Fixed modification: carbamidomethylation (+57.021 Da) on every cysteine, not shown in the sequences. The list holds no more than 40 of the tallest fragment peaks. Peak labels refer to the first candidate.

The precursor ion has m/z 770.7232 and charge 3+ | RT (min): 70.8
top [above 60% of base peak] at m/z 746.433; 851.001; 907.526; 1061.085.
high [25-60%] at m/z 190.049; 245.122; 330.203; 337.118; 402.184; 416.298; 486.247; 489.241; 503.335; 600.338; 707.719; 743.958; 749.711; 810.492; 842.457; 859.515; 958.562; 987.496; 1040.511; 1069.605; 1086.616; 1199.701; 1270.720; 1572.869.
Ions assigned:
  190.05 b1
  337.12 b2
  416.30 y3
  503.34 y4
  600.34 y5-NH3
  842.46 y7-NH3
  859.52 y7
  907.53 y16²⁺
  958.56 y8
  1069.61 y9-NH3
  1086.62 y9
  1199.70 y10
  1572.87 y14
Possible identities: {"(+42.01)-M(+15.99)FCLQSSQALQVLENSLRK": 0.99}
Modifications: acetylation on the N-terminus and oxidation on M1 | Monoisotopic mass: 2309.1508 Da | Error: -1.3 ppm | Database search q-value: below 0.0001 | Species: Mus musculus | Measured neutral mass: 2309.148 Da | Order not shown by the fragments: L4-Q5, S6-A9, L13-N15, L17-K19

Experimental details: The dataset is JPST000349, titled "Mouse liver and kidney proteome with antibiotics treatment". The sample was obtained from Mus musculus. Sample conditions: material: kidney. Enzymatic digestion was performed using trypsin. Acquisition was done on TripleTOF 5600.